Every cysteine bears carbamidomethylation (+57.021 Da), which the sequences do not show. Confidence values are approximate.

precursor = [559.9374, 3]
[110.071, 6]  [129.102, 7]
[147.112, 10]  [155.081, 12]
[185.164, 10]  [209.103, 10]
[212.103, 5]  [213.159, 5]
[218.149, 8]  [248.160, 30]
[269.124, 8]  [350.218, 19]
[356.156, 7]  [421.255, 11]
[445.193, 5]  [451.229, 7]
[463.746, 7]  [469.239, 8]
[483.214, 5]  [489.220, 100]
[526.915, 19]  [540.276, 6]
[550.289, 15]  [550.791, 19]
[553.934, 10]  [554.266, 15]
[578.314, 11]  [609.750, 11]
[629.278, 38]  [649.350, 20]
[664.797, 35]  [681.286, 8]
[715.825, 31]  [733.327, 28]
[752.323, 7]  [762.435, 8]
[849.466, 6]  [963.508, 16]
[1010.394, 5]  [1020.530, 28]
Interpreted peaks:
147.112 y1
248.160 y2
681.286 y6
752.323 y7
445.193 y8^2
629.278 y12^2
664.797 y13^2
733.327 y14^2
489.220 y14^3
526.915 y15^3
213.159 b2
350.218 b3
421.255 b4
463.746 b9^2
715.825 b14^2
129.102 y1-H2O
185.164 a2
553.934 parent-H2O^3
554.266 parent-NH3^3
209.103 int HA
110.071 immonium H
Assignment: VLHAPVGDHAACSDTK
Estimated probability: 99%
Lower-ranked matches: none in contention
Calculated monoisotopic mass: 1676.7941 Da | Precursor error: -2.2 ppm | Explained intensity: 67%

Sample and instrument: Experimental condition: run type: standard. Fragmentation was done with HCD. Origin: chemical peptide synthesis.